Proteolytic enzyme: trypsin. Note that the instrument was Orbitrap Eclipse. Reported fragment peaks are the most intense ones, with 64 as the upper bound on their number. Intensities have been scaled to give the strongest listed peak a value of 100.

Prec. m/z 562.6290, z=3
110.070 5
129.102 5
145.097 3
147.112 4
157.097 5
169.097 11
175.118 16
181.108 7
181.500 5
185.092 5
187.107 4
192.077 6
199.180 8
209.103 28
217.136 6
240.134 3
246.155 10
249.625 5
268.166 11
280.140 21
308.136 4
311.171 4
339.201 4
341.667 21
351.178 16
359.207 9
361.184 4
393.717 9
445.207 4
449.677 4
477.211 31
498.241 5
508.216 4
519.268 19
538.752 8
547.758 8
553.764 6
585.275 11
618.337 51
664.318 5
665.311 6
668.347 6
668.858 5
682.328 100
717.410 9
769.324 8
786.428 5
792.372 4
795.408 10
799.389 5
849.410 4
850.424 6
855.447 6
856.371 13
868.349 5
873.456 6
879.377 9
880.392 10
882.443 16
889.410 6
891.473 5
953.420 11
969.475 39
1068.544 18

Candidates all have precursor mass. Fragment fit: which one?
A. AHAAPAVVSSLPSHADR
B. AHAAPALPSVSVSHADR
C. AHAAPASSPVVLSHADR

AHAAPAVVSSLPSHADR, labeled A.

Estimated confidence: 0.99
Labelled peaks: immonium H (110.070), PS-CO internal (157.097), AP internal (169.097), y1 (175.118), a2 (181.108), PS internal (185.092), VS internal (187.107), b2 (209.103), AAP internal (240.134), y4++ (249.625), PAV internal (268.166), b3 (280.140), AAPA internal (311.171), APAV internal (339.201), y6++ (341.667), b4 (351.178), b8++ (359.207), y3 (361.184), b9-H2O++ (393.717), y4 (498.241), PSHAD internal (508.216), b6 (519.268), y5 (585.275), b7 (618.337), y6-H2O (664.318), y6 (682.328), b8 (717.410), b9-H2O (786.428), y7 (795.408), b10-H2O (873.456), y8 (882.443), b10 (891.473), y9 (969.475), y10 (1068.544)